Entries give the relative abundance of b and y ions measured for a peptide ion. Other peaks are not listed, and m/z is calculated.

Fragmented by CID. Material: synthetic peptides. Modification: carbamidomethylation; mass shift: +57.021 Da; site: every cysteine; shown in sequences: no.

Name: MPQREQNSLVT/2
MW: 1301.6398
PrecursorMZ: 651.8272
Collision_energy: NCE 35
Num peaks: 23
219.134 3 y2+
229.101 1 b2+
332.218 1 y3+
357.159 1 b3+
385.684 1 b6++
419.250 1 y4+
486.222 5 b8++
513.260 6 b4+
533.293 12 y5+
542.764 48 b9++
586.307 13 y10++
592.298 100 b10++
642.303 31 b5+
661.352 1 y6+
770.361 6 b6+
790.394 1 y7+
884.404 5 b7+
946.495 2 y8+
971.436 5 b8+
1074.554 1 y9+
1084.520 18 b9+
1171.607 1 y10+
1183.589 1 b10+

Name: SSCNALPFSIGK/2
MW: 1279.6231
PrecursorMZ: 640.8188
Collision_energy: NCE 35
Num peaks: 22
204.134 7 y2+
317.218 8 y3+
335.102 1 b3+
381.231 1 y7++
404.250 10 y4+
449.145 3 b4+
520.182 24 b5+
551.319 3 y5+
553.787 48 y10++
597.303 16 y11++
633.266 24 b6+
648.372 100 y6+
730.319 1 b7+
761.456 47 y7+
832.493 13 y8+
877.387 5 b8+
946.536 17 y9+
964.419 4 b9+
1077.503 15 b10+
1106.566 2 y10+
1134.525 3 b11+
1193.598 1 y11+

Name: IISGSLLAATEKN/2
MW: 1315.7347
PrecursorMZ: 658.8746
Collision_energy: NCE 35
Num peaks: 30
227.175 12 b2+
261.156 6 y2+
314.207 4 b3+
317.164 1 y6++
371.229 1 b4+
373.706 3 y7++
390.198 7 y3+
430.248 8 y8++
458.261 7 b5+
473.764 1 y9++
491.246 27 y4+
502.275 2 y10++
545.791 10 y11++
562.283 29 y5+
571.345 17 b6+
592.848 8 b12++
602.333 4 y12++
633.320 34 y6+
684.429 25 b7+
746.404 28 y7+
755.466 20 b8+
826.503 23 b9+
859.488 10 y8+
927.551 7 b10+
946.520 6 y9+
1003.542 12 y10+
1056.594 22 b11+
1090.574 100 y11+
1184.688 30 b12+
1203.658 2 y12+

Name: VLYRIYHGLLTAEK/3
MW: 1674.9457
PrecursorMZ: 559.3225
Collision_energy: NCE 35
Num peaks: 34
174.100 1 y3++
213.160 4 b2+
276.155 3 y2+
281.166 1 y5++
323.208 1 b5++
347.193 4 y3+
366.219 1 y7++
376.223 1 b3+
404.739 1 b6++
434.748 18 y8++
448.240 10 y4+
473.269 25 b7++
501.780 33 b8++
516.280 3 y9++
532.324 8 b4+
572.822 1 y10++
614.864 13 b10++
645.408 5 b5+
650.872 6 y11++
665.388 8 b11++
674.408 13 y6+
700.906 13 b12++
731.430 55 y7+
732.404 100 y12++
765.427 39 b13++
788.946 28 y13++
808.472 26 b6+
868.489 6 y8+
945.531 4 b7+
1002.552 1 b8+
1031.552 1 y9+
1115.636 2 b9+
1144.636 1 y10+
1228.720 1 b10+

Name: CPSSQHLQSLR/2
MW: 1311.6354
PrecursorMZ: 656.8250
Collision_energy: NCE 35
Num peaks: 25
258.091 22 b2+
288.203 1 y2+
308.692 3 y5++
345.123 14 b3+
349.140 2 b6++
375.235 27 y3+
377.222 5 y6++
432.155 8 b4+
441.251 7 y7++
503.294 34 y4+
513.227 6 b9++
528.283 100 y9++
560.213 15 b5+
576.810 25 y10++
616.378 65 y5+
697.272 19 b6+
753.437 38 y6+
810.356 18 b7+
881.495 19 y7+
938.415 15 b8+
968.527 37 y8+
1025.447 3 b9+
1055.559 22 y9+
1138.531 19 b10+
1152.612 1 y10+

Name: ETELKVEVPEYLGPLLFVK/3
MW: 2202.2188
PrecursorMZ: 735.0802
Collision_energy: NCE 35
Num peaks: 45
231.098 1 b2+
246.181 1 y2+
301.163 1 b5++
310.213 1 y5++
358.739 4 y6++
360.140 1 b3+
387.250 4 y7++
393.250 6 y3+
415.219 1 b7++
443.792 7 y8++
473.224 2 b4+
506.334 3 y4+
513.279 2 b9++
525.323 5 y9++
577.801 7 b10++
601.319 4 b5+
619.418 2 y5+
638.371 42 y11++
659.332 43 b11++
687.905 7 y12++
700.388 6 b6+
715.874 28 b12++
716.471 92 y6+
744.385 4 b13++
752.427 2 y13++
773.492 100 y7+
801.961 3 y14++
829.430 5 b7+
849.453 3 b15++
866.008 4 y15++
886.576 23 y8+
905.995 4 b16++
922.550 5 y16++
928.499 37 b8+
987.072 5 y17++
1025.551 1 b9+
1037.595 4 y18++
1049.639 8 y9+
1154.594 5 b10+
1178.682 2 y10+
1275.735 3 y11+
1317.657 3 b11+
1430.741 1 b12+
1487.763 1 b13+
1731.009 1 y15+